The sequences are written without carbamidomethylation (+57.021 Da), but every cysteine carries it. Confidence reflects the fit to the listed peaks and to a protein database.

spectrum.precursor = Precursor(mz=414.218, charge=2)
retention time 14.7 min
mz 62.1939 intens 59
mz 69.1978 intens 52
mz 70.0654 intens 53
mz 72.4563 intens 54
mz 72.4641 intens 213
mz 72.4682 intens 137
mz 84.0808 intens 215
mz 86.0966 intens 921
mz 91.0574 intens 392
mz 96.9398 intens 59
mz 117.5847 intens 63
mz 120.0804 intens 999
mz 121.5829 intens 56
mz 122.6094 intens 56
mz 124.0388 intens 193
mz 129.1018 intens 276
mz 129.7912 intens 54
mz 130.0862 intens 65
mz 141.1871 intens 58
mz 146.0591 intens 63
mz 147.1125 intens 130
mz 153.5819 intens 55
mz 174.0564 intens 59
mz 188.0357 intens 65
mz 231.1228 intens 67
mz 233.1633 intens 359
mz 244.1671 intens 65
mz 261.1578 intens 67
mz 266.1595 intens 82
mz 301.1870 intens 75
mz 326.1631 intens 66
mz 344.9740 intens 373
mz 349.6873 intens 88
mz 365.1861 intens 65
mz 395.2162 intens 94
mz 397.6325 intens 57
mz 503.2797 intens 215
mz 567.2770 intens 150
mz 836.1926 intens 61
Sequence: FITTAM[+15.9949]K, 80%
Neutral mass: 826.421 Da
Ion assignments: 147.11 is y1+; 365.19 is y3+; 567.28 is y5+; 261.16 is b2+; 129.10 is y1-H2O+; 130.09 is y1-NH3+; 301.19 is y3-CH4SO+; 503.28 is y5-CH4SO+; 233.16 is a2+; 84.08 is Imm-K-NH3; 86.10 is Imm-L/I; 120.08 is Imm-F

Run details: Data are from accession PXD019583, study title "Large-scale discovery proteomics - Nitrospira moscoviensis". The sample was sourced from Nitrospira moscoviensis. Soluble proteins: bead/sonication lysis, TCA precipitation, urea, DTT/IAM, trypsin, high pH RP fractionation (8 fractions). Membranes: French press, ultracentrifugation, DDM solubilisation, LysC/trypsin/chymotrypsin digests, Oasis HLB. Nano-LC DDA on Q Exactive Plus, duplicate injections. Proteolysis: trypsin.